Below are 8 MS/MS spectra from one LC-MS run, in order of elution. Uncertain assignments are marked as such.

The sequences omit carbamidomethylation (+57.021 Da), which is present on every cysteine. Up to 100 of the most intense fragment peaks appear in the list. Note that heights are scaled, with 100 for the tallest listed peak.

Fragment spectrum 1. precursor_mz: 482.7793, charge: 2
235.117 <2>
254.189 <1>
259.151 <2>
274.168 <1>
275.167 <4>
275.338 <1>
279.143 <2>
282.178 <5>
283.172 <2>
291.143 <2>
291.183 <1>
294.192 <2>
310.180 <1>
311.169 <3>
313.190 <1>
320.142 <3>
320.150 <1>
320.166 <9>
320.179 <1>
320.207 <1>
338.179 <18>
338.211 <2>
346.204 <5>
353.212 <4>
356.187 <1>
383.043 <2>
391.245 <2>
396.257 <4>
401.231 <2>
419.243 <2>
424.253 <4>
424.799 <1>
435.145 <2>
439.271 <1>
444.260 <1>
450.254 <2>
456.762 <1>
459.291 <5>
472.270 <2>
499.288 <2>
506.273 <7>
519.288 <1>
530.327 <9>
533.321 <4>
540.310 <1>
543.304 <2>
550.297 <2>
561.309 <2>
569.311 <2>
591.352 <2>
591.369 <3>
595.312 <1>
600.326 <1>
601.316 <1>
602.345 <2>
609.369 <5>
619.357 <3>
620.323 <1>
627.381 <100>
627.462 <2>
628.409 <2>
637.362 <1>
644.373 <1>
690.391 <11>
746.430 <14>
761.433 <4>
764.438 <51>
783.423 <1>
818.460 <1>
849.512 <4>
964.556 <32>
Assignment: SLHPALAAGK, confident
Formula: C43H73N13O12; Monoisotopic mass: 963.5502 Da; From protein: Short chain dehydrogenase (CCNA_03799, A0A0H3CG21)
Fragment assignments: 627.381 y(7)+; 764.438 y(8)+; 964.556 precursor+; 338.179 b(3)+; 690.391 b(7)+; 320.166 b(3)-H2O+; 530.327 y(6)+; 506.273 b(5)+; 459.291 y(5)+; 282.178 internal PAL; 346.204 y(4)+; 275.167 y(3)+; 761.433 b(8)+; 424.253 internal PALAA; 619.357 b(6)+; 235.117 internal HP; 310.180 b(6)++; 439.271 y(9)++; 818.460 b(9)+

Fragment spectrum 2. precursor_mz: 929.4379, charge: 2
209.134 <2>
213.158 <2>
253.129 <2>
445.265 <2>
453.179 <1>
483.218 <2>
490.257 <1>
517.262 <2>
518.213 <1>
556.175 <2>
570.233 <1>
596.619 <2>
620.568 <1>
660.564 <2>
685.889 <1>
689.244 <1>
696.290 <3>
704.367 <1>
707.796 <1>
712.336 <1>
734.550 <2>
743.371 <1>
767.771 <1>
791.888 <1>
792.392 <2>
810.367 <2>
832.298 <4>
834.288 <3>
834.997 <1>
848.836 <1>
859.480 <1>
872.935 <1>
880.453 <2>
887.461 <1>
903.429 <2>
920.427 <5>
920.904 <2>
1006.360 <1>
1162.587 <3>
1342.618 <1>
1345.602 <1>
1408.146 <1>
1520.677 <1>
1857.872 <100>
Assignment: SLHDQDPNATYVDLNR, tentative
Fragment assignments: 1857.872 precursor+; 920.427 precursor-H2O++; 696.290 b(6)+; 1162.587 y(10)+; 880.453 y(7)+; 1520.677 y(13)+

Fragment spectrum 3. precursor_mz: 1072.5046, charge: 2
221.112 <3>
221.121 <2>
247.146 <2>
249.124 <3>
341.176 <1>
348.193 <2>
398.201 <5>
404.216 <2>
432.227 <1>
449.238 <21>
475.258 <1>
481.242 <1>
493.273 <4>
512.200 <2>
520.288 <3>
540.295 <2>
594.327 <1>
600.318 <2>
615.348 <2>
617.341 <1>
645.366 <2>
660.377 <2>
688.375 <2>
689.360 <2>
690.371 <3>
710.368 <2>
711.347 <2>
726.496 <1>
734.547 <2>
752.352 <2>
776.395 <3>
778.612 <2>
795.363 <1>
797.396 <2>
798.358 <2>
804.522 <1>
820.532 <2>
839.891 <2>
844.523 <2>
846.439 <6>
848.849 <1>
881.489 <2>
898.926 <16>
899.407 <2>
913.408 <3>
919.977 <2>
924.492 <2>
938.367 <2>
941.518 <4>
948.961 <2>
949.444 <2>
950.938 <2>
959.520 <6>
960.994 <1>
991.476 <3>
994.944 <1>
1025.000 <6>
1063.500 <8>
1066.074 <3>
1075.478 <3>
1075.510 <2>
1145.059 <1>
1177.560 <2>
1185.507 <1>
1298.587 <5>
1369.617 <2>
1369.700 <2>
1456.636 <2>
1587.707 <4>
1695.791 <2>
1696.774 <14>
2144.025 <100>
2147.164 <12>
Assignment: TFVTPAASALGDDTQETYTR, fairly confident
Formula: C92H142N24O35; Monoisotopic mass: 2143.0069 Da; From protein: LPS-assembly protein LptD (lptD, A0A0H3CA88)
Fragment assignments: 2144.025 precursor+; 449.238 b(4)+; 898.926 y(17)++; 1063.500 precursor-H2O++; 959.520 b(10)+; 846.439 b(9)+; 1298.587 y(11)+; 1587.707 b(16)-NH3+; 941.518 b(10)-H2O+; 249.124 b(2)+; 348.193 b(3)+; 839.891 y(16)-NH3++; 1695.791 y(16)+; 1456.636 y(13)+; 688.375 b(7)+; 1369.617 y(12)+; 660.377 a(7)+; 617.341 b(6)+; 1185.507 y(10)+

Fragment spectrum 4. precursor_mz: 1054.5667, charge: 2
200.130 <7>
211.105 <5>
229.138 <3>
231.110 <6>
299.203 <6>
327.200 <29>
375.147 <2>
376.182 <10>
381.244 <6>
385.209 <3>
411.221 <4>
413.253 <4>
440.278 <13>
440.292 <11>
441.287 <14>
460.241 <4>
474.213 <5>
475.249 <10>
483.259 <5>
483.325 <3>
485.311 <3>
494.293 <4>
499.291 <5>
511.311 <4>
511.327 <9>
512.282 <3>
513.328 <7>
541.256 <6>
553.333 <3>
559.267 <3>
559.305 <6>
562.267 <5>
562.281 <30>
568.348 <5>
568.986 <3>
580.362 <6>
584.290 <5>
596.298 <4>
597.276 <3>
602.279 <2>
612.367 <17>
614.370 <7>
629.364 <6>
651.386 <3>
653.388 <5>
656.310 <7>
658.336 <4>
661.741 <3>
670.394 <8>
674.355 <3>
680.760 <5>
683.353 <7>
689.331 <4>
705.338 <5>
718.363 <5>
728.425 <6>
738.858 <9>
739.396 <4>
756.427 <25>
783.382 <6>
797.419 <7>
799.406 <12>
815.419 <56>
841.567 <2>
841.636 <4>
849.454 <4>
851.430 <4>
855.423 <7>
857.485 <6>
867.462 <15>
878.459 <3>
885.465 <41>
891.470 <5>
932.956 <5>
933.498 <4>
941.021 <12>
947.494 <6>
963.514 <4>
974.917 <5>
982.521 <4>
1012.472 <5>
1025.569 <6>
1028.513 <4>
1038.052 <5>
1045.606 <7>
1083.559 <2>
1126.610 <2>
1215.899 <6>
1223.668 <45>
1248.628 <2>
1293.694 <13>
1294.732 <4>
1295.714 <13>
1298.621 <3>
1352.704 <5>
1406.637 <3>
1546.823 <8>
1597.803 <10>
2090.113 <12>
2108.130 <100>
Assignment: NIVIATGSEPTPLPGVSVDNK, confident
Formula: C92H154N24O32; Monoisotopic mass: 2107.1161 Da; From protein: Dihydrolipoyl dehydrogenase (CCNA_00346, A0A0H3C3C8)
Fragment assignments: 2108.130 precursor+; 815.419 y(8)+; 1223.668 y(12)+; 885.465 b(9)+; 562.281 y(5)+; 327.200 b(3)+; 756.427 b(8)+; 612.367 b(6)+; 867.462 b(9)-H2O+; 1293.694 b(13)+; 799.406 y(16)++; 440.292 b(4)+; 475.249 y(4)+; 376.182 y(3)+; 1597.803 y(16)+; 511.327 b(5)+; 1546.823 b(16)+; 797.419 y(8)-H2O+; 728.425 a(8)+; 1025.569 y(10)+; 299.203 a(3)+; 891.470 y(18)++; 1352.704 y(13)+; 718.363 y(7)+; 211.105 b(2)-NH3+; 494.293 b(5)-NH3+; 982.521 b(10)+; 739.396 b(8)-NH3+; 483.325 a(5)+; 651.386 b(7)-H2O+; 1083.559 b(11)+; 1126.610 y(11)+; 375.147 internal TGSE

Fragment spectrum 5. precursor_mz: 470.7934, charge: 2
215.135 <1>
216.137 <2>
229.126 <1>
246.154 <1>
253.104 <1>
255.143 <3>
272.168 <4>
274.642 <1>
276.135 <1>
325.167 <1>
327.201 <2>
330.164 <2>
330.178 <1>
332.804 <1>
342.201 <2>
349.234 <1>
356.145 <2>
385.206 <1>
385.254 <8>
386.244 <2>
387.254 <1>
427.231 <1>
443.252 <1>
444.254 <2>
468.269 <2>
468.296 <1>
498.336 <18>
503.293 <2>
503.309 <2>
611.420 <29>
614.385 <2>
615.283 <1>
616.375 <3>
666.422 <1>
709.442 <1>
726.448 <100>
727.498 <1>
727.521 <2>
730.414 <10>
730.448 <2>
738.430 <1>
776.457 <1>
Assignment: TIDLIIPR, confident
Formula: C43H77N11O12; Monoisotopic mass: 939.5753 Da; From protein: Gamma-glutamyl phosphate reductase (proA, Q9A2X6)
Fragment assignments: 726.448 y(6)+; 611.420 y(5)+; 498.336 y(4)+; 385.254 y(3)+; 272.168 y(2)+; 255.143 y(2)-NH3+; 330.164 b(3)+; 342.201 internal IDL; 443.252 b(4)+; 215.135 b(2)+

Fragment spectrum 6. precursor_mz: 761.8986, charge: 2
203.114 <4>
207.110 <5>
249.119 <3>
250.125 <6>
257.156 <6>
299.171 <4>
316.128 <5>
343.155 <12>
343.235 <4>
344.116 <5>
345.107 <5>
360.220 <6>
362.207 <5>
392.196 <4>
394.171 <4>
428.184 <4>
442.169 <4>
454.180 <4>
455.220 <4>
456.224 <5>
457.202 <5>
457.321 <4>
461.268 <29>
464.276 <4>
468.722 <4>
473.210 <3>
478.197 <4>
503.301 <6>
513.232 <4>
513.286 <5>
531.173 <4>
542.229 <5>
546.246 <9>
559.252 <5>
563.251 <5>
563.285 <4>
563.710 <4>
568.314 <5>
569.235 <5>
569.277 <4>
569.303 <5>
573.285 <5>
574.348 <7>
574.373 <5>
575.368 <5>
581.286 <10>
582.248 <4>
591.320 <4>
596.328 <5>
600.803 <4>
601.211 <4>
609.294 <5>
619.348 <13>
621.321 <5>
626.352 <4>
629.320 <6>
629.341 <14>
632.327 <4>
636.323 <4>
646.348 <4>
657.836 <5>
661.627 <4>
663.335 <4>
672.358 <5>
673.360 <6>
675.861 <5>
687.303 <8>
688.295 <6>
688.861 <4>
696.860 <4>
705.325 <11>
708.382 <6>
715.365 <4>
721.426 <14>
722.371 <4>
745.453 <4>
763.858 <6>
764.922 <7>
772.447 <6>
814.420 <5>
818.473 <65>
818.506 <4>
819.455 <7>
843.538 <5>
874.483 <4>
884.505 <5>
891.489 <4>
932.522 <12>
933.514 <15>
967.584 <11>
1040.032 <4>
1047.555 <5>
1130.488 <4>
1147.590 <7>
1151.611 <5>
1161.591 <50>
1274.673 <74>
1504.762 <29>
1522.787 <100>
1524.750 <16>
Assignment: FTLDNNPFLTAAAK, confident
Formula: C70H107N17O21; Monoisotopic mass: 1521.7827 Da; From protein: TonB-dependent receptor (CCNA_02910, A0A0H3CBS1)
Fragment assignments: 1522.787 precursor+; 1274.673 y(12)+; 818.473 y(8)+; 1161.591 y(11)+; 461.268 y(5)+; 721.426 y(7)+; 932.522 y(9)+; 705.325 b(6)+; 687.303 b(6)-H2O+; 574.348 y(6)+; 360.220 y(4)+; 629.320 y(12)-NH3++; 688.295 b(6)-NH3+; 362.207 b(3)+; 457.202 internal LDNN; 249.119 b(2)+

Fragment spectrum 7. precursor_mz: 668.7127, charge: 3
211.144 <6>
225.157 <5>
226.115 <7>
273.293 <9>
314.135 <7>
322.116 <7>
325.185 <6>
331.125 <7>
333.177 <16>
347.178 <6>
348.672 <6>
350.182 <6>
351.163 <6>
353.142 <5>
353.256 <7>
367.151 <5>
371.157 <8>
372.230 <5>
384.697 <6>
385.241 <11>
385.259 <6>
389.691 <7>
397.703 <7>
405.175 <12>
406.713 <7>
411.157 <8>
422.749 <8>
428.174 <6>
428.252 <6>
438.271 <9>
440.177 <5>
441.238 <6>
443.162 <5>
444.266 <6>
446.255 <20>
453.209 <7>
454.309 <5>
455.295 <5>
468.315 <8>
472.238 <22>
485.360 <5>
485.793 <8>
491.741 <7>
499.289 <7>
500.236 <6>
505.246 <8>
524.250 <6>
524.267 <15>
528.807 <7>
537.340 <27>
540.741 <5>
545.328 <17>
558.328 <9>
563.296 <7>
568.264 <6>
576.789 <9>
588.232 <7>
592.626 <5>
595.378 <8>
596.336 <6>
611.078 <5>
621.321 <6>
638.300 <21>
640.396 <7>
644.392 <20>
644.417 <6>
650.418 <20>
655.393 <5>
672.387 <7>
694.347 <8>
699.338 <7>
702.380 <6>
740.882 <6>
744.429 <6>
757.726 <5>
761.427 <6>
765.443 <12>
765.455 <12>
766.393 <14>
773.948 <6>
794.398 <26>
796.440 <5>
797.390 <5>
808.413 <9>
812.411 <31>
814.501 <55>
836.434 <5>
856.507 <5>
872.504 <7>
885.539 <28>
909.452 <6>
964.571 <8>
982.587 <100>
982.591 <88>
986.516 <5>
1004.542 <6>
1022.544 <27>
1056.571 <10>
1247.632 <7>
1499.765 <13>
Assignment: ITAVGGPDTPIPAGIVVIDAK, confident
Formula: C91H154N22O28; Monoisotopic mass: 2003.1303 Da; From protein: Imidazolonepropionase related amidohydrolase (CCNA_02050, A0A0H3C824)
Fragment assignments: 982.591 y(10)+; 814.501 y(8)+; 812.411 b(9)+; 885.539 y(9)+; 537.340 internal PAGIVV; 1022.544 b(11)+; 794.398 b(9)-H2O+; 644.392 y(6)+; 446.255 y(4)+; 545.328 y(5)+; 333.177 y(3)+; 524.267 internal PDTPI; 385.241 b(4)+; 438.271 internal PAGIV; 371.157 internal GPDT; 964.571 y(10)-H2O+; 226.115 internal PAG; 499.289 b(6)+; 314.135 internal PDT; 621.321 internal PDTPIP; 428.252 y(4)-H2O+; 744.429 y(15)-H2O++; 1004.542 b(11)-H2O+; 596.336 b(7)+; 909.452 b(10)+

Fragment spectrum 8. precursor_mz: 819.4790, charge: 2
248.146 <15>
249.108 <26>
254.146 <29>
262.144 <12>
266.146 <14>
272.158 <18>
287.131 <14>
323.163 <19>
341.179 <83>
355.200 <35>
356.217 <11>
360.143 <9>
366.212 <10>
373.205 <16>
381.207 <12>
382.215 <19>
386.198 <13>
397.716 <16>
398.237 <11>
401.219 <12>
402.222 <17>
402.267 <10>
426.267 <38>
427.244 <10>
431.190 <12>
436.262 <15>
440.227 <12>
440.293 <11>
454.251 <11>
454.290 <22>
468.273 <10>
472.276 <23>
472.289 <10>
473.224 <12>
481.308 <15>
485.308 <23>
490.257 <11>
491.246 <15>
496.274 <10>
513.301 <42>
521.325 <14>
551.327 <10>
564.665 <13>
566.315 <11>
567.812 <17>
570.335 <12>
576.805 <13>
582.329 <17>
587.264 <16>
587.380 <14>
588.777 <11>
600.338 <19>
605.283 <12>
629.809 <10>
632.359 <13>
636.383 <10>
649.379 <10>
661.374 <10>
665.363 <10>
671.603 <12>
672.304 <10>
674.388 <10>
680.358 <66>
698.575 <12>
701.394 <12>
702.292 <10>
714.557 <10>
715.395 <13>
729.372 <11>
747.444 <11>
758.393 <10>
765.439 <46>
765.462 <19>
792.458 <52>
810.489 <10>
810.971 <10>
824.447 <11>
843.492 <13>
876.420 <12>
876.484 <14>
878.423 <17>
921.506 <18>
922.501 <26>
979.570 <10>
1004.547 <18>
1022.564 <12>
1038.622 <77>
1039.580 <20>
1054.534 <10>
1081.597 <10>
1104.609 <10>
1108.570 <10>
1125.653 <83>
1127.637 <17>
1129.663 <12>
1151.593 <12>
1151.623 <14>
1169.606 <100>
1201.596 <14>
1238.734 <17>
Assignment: GQTLISPSPLGLVLDK, fairly confident
Formula: C74H128N18O23; Monoisotopic mass: 1636.9400 Da; From protein: Alpha-glucosidase (CCNA_00838, A0A0H3C6M8)
Fragment assignments: 1125.653 y(11)+; 1038.622 y(10)+; 680.358 b(7)-NH3+; 513.301 b(5)+; 355.200 internal SPLG; 485.308 a(5)+; 600.338 b(6)+; 382.215 b(4)-H2O+; 1238.734 y(12)+; 582.329 b(6)-H2O+; 287.131 b(3)+; 587.380 y(5)+; 262.144 y(2)+; 810.971 precursor-NH3++; 496.274 b(5)-NH3+

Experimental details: The sample was sourced from Caulobacter vibrioides NA1000. Conditions of this sample: strain: NA1000; medium: PYE. The sample was digested using trypsin. The mass spectrometer used for acquisition was timsTOF Pro.